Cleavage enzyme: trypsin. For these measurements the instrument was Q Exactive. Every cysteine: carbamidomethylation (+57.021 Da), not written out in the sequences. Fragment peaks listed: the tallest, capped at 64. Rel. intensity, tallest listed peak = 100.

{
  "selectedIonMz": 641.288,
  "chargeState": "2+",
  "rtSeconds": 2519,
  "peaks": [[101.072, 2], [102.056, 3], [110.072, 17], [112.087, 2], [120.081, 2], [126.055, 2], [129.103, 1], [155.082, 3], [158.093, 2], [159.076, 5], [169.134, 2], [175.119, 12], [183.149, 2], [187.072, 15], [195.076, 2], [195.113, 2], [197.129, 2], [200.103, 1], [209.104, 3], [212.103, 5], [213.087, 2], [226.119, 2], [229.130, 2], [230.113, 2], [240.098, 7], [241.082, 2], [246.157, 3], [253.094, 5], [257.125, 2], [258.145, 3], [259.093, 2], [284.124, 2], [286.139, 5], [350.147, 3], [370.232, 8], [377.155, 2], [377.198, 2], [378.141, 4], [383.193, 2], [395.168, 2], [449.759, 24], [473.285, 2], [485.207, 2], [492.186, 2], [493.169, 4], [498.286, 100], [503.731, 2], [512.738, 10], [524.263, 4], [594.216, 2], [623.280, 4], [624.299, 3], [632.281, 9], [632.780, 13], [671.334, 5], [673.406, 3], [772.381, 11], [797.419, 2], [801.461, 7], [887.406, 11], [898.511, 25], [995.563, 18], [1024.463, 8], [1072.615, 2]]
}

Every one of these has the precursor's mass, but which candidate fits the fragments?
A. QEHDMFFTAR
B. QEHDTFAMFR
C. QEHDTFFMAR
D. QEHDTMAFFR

C fits best. Matched b and y ion counts: 7 for A, 8 for B, 10 for C and 7 for D.

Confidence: high, 99%
Ion assignments: y_1 +R (175.119), y_2 +A (246.157), y_3 +M (377.198), y_4 +F (524.263), y_5 +F (671.334), y_6 +T (772.381), y_7 +D (887.406), y_8 +H (1024.463), y_8++ (512.738), b_3 +QEH (395.168), y_1-NH3 (158.093), y_2-NH3 (229.130), y_8-H2O++ (503.731), b_2-H2O (240.098), b_2-NH3 (241.082), b_3-H2O (377.155), b_3-NH3 (378.141), b_4-H2O (492.186), b_4-NH3 (493.169), b_5-NH3 (594.216), a_1 (101.072), a_2 (230.113), p-H2O++ (632.281), p-NH3++ (632.780), immonium E (102.056), immonium H (110.072), immonium R-NH3 (112.087), immonium F (120.081)
Likely also present: GEVPPGASLQVAR/2 at m/z 640.85, with b_2 (187.072), b_3 (286.139), b_4 (383.193), y_4 (473.285), y_8 (801.461), y_9 (898.511), y_10 (995.563)